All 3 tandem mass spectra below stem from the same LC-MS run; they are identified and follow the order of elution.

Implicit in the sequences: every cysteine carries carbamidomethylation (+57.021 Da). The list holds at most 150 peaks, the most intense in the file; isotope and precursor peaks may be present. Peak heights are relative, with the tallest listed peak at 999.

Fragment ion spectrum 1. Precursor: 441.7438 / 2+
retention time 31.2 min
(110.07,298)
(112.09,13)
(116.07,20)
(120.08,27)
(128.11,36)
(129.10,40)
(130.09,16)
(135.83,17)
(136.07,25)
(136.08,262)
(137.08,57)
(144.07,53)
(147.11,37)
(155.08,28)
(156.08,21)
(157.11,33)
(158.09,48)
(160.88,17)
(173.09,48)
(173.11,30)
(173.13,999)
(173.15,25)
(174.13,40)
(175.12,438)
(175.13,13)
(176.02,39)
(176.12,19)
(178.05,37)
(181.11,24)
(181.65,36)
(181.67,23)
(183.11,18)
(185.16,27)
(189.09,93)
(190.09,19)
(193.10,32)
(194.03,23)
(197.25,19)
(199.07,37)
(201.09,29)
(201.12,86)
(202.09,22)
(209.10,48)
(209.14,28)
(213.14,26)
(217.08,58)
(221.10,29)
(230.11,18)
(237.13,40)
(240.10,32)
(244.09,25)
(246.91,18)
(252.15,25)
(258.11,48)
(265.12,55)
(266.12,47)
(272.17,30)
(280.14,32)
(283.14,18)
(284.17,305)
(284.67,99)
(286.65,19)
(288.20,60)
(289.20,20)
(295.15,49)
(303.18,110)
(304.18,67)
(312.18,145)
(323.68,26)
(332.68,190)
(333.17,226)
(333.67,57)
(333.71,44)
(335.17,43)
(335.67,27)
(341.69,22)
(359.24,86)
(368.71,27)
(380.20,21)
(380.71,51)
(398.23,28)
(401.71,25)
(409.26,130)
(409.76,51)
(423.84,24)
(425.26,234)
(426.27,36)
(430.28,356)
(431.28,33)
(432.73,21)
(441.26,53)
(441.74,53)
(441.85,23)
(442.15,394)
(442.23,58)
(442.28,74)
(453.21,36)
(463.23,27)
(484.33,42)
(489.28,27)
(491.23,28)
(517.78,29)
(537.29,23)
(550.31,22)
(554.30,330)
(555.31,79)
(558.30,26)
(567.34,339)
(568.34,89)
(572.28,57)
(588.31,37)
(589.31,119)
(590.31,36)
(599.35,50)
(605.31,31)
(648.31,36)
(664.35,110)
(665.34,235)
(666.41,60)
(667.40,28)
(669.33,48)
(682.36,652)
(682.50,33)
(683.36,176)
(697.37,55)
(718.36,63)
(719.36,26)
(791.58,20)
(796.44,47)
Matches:
1) DTVHAALR - 0.95
Mass error: +1.3 ppm
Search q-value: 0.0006
Marked peaks:
y1: 175.12
y2: 288.20
y3: 359.24
y4: 430.28
y5: 567.34
y5²⁺: 284.17
y6: 666.41
y6²⁺: 333.71
b2: 217.08
b4: 453.21
y1-H2O: 157.11
y1-NH3: 158.09
y5-NH3: 550.31
b2-H2O: 199.07
a2: 189.09
precursor²⁺: 441.74
int. HAA: 280.14
imm H: 110.07
imm R-NH3: 112.09
y1 iso1: 176.12
a2 iso1: 190.09
y5²⁺ iso1: 284.67
y4 iso1: 431.28
y5 iso1: 568.34
y6 iso1: 667.40

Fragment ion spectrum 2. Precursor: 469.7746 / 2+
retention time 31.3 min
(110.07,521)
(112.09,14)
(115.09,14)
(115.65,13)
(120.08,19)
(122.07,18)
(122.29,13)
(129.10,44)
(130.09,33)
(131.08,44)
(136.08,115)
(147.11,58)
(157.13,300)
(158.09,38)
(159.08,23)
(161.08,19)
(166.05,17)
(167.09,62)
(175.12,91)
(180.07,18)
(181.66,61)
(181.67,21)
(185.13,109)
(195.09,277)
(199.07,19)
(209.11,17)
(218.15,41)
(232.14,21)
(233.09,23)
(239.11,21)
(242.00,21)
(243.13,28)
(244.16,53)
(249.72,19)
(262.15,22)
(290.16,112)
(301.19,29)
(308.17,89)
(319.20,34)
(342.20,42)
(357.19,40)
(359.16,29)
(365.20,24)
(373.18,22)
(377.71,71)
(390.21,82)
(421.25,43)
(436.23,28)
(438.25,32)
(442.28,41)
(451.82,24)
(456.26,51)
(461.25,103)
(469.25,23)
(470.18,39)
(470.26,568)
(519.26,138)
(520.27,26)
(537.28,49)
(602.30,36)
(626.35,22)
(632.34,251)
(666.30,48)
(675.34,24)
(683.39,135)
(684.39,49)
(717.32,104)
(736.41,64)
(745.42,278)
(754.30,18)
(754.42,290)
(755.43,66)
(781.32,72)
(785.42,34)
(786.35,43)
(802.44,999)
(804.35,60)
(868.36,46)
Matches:
1) ALAGGLHTAK - 0.99
Mass error: +0.1 ppm
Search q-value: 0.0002
Marked peaks:
y1: 147.11
y2: 218.15
y3: 319.20
y4: 456.26
y6: 626.35
y7: 683.39
y7²⁺: 342.20
y8: 754.42
y8²⁺: 377.71
b2: 185.13
y1-H2O: 129.10
y1-NH3: 130.09
y3-H2O: 301.19
y4-H2O: 438.25
y8-H2O: 736.41
a2: 157.13
int. GGLH: 365.20
imm H: 110.07
y7 iso1: 684.39
y8 iso1: 755.43
Further peaks fit a co-eluting peptide: HGLLEQSR/2 at m/z 470.25, with y1 175.12, b2 195.09, y2 262.15, b3 308.17, y3 390.21, b4 421.25, y4 519.26, y5 632.34, y6 745.42, y7 802.44

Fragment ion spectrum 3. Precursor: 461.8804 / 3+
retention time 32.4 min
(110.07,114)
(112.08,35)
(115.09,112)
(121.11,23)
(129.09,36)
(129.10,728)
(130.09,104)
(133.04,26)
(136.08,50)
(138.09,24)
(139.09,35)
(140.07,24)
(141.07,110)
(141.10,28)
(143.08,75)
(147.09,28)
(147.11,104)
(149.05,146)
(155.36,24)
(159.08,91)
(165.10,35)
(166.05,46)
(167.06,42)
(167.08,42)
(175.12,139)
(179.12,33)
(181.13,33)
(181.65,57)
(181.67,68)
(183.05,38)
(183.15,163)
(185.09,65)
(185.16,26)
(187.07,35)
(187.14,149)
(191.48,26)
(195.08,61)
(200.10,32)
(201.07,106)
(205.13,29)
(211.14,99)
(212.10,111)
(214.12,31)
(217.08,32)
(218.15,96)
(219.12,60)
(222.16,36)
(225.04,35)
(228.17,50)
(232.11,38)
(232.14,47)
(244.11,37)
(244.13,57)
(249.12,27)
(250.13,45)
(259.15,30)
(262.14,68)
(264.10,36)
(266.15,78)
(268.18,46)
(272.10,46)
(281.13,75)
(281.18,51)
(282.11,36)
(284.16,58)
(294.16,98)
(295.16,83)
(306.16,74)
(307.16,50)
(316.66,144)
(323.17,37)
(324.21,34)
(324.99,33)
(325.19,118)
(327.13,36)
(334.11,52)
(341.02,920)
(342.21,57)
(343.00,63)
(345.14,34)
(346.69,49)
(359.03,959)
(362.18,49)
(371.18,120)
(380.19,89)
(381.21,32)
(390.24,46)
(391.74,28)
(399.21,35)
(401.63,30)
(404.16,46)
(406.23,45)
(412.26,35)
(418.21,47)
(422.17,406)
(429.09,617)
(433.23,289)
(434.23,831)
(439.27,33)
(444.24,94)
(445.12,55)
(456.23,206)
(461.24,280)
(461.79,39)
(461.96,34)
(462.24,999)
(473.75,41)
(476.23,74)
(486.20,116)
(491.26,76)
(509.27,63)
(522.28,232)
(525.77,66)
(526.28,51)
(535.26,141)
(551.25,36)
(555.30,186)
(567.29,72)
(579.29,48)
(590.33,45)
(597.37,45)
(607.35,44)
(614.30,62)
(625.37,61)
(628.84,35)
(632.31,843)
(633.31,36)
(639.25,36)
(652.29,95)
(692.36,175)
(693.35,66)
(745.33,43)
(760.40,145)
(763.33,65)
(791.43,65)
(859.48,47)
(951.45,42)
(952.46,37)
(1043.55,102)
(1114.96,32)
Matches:
1) GEM[Oxidation]VCVHVGSHR - 0.90
Mass error: +0.7 ppm
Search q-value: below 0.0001
Marked peaks:
y1: 175.12
y3: 399.21
y4: 456.23
y5: 555.30
y6: 692.36
y6²⁺: 346.69
y7: 791.43
y8: 951.45
y8²⁺: 476.23
y9²⁺: 525.77
b2: 187.07
b3: 334.11
a2: 159.08
imm H: 110.07
imm C(cam): 133.04
y6 iso1: 693.35
y8 iso1: 952.46
Further peaks fit a co-eluting peptide: KVNPSVKPICDK/3 at m/z 462.26, with y1 147.11, b2 228.17, y2 262.14, b3 342.21, y3 422.17, y4 535.26, y5 632.31, y6 760.40, y9 1043.55

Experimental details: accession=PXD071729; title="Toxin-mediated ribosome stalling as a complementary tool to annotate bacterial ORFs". The biological material was derived from Mycobacterium tuberculosis H37Rv. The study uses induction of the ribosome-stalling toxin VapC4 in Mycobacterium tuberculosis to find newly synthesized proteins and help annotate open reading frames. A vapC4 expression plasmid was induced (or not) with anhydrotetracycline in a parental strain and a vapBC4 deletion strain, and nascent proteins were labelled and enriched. Digestion was done with trypsin. Spectra from Orbitrap Eclipse.